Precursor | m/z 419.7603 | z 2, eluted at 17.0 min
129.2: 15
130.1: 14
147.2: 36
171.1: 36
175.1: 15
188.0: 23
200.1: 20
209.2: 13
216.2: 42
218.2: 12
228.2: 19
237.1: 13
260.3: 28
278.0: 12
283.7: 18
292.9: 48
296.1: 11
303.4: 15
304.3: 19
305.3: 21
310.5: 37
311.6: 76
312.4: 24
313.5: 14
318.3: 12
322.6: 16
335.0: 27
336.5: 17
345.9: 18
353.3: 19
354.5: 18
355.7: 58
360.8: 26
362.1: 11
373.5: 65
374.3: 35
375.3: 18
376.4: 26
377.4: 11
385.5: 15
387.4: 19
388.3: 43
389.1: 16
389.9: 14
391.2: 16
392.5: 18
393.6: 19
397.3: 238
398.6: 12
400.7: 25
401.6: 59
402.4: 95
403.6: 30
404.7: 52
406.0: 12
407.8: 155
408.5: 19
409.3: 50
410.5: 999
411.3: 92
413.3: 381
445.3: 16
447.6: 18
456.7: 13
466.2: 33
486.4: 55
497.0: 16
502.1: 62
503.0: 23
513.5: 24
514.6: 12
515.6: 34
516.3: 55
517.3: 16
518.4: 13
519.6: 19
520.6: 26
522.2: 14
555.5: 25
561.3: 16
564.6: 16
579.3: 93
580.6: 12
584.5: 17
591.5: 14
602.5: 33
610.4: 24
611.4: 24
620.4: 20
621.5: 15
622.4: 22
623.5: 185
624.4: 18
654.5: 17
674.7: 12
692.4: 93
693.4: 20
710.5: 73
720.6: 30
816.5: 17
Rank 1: (+57.02)-ASHILIK, probability 0.80
Neutral mass: 837.506 Da
Fragment matches:
- y1, 147.2
- b2, 216.2
- y2, 260.3
- parent-H2O²⁺, 410.5
- b4, 466.2
- y4, 486.4
- b5, 579.3
- y5, 623.5
- y5 M+1, 624.4
- b6, 692.4
- y6, 710.5

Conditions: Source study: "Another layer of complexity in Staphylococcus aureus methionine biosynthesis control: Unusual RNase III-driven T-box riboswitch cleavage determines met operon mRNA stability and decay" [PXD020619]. Sampled organism(s): Staphylococcus aureus subsp. aureus str. Newman. The protease used was trypsin. Ions fragmented via CID. Fragments were measured at unit resolution, so match them within 0.5 m/z.